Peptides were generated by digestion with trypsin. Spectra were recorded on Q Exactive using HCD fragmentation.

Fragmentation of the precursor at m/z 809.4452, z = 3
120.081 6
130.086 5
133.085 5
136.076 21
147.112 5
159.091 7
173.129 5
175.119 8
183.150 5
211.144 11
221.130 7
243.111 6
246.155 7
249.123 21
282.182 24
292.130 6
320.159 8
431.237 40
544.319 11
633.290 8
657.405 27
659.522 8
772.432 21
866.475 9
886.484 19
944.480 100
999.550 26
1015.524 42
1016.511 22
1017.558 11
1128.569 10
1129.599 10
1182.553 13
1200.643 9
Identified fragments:
mz,ion
175.119,y1
246.155,y2
431.237,y4
544.319,y5
657.405,y6
772.432,y7
944.480,y9
1015.524,y10
249.123,b2
320.159,b3
1017.558,b9
999.550,b9-H2O
221.130,a2
183.150,internal-LP-CO
211.144,internal-LP
282.182,internal-PLA
120.081,imm(F)
Proposed peptide: TFAIQELTLPLALAGDDLIGQAR, 99%
Chemical formula: C109H180N28O34
Calculated mass: 2425.3217 Da
Precursor error: -3.3 ppm
Matched intensity: 69%
Cleavages seen: 11 of 22
Stretches of unproven order: T1-F2, I4-L9, P10-L13, G15-D16, G20-Q21